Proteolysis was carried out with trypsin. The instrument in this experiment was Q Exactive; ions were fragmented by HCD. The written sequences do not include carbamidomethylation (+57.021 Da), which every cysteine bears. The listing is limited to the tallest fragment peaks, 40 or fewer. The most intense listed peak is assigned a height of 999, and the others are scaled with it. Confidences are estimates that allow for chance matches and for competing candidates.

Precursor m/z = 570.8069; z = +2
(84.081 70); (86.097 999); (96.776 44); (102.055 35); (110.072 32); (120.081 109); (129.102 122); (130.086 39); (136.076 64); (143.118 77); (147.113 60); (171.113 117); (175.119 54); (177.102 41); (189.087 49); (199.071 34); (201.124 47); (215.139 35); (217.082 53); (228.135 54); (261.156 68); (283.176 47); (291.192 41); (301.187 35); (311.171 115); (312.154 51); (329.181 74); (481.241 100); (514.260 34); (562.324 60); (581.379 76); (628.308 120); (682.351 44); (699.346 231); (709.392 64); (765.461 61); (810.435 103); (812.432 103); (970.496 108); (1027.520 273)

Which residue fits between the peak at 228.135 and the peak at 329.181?
The residue mass of threonine (T) is 101.048, which matches the gap of 101.046.

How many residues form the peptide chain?
Number of residues: 11.

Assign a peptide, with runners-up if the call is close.
IGGTIAFGYNK
ID confidence: 0.99

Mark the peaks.
imm. K-NH3 at 84.081, imm. L/I at 86.097, imm. F at 120.081, y1-H2O at 129.102, y1-NH3 at 130.086, imm. Y at 136.076, a2 at 143.118, y1 at 147.113, b2 at 171.113, internal TI at 215.139, b3 at 228.135, y2 at 261.156, a4 at 301.187, b4-H2O at 311.171, b4 at 329.181, y4 at 481.241, y10++ at 514.260, y5 at 628.308, y6 at 699.346, y7 at 812.432, y9 at 970.496, y10 at 1027.520

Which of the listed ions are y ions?
y1, y2, y4, y5, y6, y7, y9 and y10.

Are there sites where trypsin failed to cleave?
Missed cleavages: none.

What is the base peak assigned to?
m/z 86.097 is imm. L/I: the immonium ion of leucine or isoleucine.